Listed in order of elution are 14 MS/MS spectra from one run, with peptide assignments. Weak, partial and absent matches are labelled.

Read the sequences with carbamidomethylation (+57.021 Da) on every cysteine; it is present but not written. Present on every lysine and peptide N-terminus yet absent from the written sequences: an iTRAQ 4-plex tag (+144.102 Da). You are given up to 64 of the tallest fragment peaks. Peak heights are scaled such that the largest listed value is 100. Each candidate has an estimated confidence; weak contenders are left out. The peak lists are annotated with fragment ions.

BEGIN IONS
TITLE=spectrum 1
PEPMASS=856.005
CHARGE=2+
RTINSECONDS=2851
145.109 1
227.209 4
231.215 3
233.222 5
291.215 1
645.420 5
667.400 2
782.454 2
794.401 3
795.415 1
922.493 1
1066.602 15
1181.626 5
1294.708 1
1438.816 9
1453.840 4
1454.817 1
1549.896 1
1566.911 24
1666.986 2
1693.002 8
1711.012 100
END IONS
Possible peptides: not identified

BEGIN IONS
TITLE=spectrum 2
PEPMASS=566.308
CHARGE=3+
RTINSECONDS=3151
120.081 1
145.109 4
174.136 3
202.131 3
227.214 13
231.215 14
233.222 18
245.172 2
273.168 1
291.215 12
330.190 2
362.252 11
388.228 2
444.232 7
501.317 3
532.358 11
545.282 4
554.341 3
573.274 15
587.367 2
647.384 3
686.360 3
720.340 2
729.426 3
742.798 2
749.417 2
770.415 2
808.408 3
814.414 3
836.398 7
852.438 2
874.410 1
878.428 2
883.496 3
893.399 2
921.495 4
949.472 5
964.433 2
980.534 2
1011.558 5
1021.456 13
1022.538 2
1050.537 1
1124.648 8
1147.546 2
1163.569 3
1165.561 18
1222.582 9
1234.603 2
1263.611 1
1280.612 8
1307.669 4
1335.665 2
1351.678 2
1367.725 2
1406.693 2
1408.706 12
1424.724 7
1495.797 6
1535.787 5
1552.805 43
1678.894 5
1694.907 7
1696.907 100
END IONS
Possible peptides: no peptide assigned

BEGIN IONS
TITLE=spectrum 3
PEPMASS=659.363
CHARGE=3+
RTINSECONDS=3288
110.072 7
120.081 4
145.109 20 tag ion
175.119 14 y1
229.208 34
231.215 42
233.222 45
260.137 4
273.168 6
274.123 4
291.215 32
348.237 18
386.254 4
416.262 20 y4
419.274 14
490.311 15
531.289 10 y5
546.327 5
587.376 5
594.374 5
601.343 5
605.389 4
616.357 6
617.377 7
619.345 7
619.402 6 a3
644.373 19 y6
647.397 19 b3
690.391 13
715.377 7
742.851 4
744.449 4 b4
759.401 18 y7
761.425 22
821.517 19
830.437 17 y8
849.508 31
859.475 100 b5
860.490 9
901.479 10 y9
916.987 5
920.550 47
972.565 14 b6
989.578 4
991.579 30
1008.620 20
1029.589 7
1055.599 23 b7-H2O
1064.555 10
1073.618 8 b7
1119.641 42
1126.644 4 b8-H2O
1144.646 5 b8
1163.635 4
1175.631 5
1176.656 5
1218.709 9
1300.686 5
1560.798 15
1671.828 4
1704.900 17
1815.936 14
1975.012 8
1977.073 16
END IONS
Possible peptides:
1) TKEPDLTAADLDAAVR picked at isotope +2: high
Bonds covered: 11 of 15 | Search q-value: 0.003 | Source protein: Large ribosomal subunit protein uL11 (rplK, Q5F5R1)

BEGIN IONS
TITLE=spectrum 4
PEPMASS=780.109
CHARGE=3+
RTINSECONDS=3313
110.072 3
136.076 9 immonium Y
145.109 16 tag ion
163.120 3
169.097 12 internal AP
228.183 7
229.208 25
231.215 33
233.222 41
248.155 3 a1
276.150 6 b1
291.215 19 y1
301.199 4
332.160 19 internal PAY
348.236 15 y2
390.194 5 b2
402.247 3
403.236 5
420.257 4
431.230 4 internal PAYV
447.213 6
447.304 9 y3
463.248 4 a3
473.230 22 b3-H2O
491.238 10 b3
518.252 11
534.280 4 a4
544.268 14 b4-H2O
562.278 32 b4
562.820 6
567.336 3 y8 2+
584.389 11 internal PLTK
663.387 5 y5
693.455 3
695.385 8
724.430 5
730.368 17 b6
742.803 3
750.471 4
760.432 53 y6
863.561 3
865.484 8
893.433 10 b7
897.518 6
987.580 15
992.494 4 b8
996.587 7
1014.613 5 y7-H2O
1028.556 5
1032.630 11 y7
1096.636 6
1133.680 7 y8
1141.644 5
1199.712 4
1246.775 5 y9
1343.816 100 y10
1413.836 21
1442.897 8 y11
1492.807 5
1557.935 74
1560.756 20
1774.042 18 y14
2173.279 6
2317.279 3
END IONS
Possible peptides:
1) MNTAPAYVPLTKPSEVGK picked at isotope +3: high
Bonds covered: 15 of 17

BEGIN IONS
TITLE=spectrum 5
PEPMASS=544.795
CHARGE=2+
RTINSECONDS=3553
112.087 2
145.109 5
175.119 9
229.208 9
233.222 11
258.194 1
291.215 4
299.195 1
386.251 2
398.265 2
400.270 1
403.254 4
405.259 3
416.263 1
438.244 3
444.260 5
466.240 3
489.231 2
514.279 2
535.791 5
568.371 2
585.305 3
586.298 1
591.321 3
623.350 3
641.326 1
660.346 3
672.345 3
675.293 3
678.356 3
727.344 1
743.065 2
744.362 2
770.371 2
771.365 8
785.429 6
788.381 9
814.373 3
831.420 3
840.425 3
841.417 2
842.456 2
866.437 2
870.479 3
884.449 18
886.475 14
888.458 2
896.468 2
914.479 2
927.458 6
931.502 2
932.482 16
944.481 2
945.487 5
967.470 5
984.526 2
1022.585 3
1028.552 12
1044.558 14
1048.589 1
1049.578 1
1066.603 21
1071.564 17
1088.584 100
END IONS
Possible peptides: unidentified

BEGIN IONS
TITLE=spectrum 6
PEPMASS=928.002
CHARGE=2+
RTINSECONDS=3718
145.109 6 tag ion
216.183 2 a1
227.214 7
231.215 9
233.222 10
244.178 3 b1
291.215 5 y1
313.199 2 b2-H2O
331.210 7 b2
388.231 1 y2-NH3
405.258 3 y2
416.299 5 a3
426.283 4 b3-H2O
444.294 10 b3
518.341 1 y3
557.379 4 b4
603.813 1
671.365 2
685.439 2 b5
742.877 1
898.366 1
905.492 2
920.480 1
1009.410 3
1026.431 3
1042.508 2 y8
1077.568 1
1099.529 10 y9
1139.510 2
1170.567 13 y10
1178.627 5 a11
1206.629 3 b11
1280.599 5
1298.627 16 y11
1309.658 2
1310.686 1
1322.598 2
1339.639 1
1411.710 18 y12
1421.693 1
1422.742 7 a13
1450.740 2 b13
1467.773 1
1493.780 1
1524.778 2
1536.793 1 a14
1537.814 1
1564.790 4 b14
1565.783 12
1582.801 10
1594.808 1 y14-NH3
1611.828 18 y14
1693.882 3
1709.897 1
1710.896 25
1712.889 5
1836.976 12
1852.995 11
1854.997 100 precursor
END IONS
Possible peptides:
1) VSIIQAGGANEMLNK plus a sodium ion in place of a proton (+21.982 Da), site not determined: fairly high

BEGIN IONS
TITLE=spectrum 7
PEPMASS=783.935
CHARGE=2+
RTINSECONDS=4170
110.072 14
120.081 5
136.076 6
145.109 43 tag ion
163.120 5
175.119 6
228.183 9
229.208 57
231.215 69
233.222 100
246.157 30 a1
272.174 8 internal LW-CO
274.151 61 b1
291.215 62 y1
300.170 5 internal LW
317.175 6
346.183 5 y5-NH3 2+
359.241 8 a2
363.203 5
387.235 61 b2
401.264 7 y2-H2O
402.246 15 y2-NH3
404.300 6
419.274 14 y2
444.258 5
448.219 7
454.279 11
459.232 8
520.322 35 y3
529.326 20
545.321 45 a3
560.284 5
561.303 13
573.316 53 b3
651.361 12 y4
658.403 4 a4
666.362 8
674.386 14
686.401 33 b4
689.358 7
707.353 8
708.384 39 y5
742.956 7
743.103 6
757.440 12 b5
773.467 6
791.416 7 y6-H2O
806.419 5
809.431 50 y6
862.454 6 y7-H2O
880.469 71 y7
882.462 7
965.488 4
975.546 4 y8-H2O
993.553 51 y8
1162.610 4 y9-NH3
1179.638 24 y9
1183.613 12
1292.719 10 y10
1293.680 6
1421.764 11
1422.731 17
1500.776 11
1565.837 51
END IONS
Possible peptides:
1) ELWLATGMTQK picked at isotope +1: high
Bonds covered: 10 of 10 | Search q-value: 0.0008 | Source protein: KorC (ESCNG_190008, D5K9I7)

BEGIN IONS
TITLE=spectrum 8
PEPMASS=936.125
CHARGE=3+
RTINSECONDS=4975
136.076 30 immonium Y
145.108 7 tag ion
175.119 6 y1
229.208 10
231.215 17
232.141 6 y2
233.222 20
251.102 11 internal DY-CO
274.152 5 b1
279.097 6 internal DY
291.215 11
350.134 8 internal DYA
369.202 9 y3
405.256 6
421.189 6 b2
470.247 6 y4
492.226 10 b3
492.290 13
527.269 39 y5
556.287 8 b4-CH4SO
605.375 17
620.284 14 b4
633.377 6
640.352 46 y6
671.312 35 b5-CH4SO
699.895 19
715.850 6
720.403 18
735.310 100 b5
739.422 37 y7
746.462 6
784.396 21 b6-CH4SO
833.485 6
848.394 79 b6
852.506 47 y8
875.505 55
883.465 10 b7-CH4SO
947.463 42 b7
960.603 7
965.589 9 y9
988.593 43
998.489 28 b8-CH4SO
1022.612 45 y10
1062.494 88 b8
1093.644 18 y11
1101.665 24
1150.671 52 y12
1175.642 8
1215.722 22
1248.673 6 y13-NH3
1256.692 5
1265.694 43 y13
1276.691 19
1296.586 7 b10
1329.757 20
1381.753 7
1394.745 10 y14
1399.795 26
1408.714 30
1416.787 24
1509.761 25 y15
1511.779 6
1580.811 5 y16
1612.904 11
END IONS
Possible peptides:
1) EM(ox)AQDLVDYADEN(deam)GAGLLVLGTHGR picked at isotope +1: fairly high
Bonds covered: 24 of 24

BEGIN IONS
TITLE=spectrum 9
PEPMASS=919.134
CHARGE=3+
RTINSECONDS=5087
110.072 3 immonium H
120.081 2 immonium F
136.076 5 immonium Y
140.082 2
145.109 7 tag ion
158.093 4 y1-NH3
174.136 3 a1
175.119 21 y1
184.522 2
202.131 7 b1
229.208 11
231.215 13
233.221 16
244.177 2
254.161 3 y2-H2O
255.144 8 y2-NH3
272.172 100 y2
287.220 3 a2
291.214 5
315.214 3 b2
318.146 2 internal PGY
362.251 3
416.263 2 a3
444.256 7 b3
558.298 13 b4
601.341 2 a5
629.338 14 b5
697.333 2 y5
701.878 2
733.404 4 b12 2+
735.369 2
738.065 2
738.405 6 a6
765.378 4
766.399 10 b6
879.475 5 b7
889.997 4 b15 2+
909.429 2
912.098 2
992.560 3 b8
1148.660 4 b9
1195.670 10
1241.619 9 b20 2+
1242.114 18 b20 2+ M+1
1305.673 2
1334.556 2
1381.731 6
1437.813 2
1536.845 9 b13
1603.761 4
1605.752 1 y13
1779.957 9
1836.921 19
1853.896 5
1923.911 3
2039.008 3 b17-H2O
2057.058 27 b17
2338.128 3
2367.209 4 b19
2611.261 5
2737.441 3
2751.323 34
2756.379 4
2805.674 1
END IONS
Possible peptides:
1) GLENAHILRPGYAIEYDYFDPR picked at isotope +2: high
Bonds covered: 16 of 21 | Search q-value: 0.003 | Source protein: tRNA uridine 5-carboxymethylaminomethyl modification enzyme MnmG (mnmG, Q5F5Y0)

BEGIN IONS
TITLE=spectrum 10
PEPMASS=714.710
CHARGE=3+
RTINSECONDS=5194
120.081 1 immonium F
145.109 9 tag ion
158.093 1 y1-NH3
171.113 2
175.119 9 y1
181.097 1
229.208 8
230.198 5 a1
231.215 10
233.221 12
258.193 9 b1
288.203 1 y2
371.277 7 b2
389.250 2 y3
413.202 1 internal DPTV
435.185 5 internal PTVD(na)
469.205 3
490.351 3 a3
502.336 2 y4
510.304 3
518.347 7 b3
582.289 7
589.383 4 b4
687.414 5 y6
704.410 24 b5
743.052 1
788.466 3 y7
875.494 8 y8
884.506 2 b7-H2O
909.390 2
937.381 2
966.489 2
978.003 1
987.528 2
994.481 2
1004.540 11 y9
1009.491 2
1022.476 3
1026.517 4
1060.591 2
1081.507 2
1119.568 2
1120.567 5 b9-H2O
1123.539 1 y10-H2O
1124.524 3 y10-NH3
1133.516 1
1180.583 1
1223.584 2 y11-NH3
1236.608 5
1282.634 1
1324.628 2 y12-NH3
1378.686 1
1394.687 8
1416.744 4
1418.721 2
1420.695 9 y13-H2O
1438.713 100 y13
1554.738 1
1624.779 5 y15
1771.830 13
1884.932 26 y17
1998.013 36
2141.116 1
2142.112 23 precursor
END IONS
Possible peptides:
1) LLFADPTVDESTGQITLR with a sodium ion in place of a proton (+21.982 Da) (unlocalised): fairly high

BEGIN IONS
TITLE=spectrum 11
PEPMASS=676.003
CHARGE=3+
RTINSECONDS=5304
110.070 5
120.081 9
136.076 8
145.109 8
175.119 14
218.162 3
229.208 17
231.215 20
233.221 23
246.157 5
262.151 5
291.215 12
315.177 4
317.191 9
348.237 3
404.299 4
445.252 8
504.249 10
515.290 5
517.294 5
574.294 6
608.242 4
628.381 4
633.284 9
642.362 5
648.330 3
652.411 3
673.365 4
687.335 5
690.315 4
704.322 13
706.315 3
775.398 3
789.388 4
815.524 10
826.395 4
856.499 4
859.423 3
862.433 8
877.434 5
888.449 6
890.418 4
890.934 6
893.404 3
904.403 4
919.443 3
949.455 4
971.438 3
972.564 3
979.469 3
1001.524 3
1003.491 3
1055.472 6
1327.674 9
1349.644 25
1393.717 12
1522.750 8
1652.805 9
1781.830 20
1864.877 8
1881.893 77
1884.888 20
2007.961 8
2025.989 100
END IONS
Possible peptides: no reliable match

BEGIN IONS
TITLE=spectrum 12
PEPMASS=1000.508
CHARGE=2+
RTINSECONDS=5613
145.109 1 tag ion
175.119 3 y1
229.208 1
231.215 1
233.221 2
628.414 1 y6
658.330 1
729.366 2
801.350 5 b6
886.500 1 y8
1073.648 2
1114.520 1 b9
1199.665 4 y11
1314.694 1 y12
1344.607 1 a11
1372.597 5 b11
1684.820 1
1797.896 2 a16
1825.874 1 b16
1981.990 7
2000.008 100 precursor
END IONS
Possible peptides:
1) YLGGEDLAEEEIVGALR + a sodium ion in place of a proton (+21.982 Da) (site open): low

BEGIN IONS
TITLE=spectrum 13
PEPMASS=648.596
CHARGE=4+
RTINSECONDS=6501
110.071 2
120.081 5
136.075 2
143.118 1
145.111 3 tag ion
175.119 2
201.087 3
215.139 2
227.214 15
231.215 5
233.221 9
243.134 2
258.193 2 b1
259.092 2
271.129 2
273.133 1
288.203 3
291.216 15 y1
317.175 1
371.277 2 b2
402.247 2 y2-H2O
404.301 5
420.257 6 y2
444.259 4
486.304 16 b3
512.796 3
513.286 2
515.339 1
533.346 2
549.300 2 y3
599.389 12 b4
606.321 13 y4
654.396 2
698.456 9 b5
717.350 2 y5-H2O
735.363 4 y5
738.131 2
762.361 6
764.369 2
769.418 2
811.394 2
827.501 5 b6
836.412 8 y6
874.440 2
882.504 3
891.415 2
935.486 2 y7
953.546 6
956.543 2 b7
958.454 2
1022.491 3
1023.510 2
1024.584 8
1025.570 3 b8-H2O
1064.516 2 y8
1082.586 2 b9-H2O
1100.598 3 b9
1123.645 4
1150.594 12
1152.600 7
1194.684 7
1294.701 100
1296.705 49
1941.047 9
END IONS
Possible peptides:
1) LIDLVEESGIAEIEVTEGEEK picked at isotope +1: high
Bonds covered: 16 of 20 | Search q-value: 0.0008

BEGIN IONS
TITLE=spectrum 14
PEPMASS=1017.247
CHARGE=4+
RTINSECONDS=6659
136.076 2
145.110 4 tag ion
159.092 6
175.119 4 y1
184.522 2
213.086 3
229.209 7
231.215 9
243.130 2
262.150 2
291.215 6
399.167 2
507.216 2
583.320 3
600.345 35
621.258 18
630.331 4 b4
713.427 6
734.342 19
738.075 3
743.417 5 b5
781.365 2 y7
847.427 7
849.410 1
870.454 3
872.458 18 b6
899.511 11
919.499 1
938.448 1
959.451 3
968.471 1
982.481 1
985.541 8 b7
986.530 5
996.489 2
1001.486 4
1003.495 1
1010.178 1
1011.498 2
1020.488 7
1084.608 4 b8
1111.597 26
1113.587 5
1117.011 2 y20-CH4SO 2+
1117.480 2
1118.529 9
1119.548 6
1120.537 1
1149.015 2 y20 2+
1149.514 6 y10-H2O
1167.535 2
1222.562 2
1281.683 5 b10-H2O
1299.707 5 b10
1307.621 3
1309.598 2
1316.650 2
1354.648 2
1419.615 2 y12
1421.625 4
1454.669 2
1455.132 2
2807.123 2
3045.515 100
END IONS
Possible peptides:
1) QQTQLELVNTLEQVGVTCIM(ox)VTHDQEEAMTMATR picked at isotope +1: fairly high
Bonds covered: 10 of 33 | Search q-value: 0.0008

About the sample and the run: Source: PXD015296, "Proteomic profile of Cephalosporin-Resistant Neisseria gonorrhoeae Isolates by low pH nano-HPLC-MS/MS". Sample species: Neisseria gonorrhoeae. Cells grown 20 h on GC agar, lysed in urea/SDS with sonication, reduced, alkylated, acetone-precipitated, trypsin-digested, iTRAQ 4plex labelled and pooled; high-pH RP fractionation into 12 fractions; nano-LC C18 on Q Exactive. Sample conditions: material: cells; medium: GC agar; time: 20 h growth; extract: whole-cell lysate, tryptic peptides; itraq channels: reference strain ATCC 49226 (114) and three cephalosporin-resistant clinical isolates (115, 116, 117). The proteins were cleaved with trypsin. Spectrometer: Q Exactive.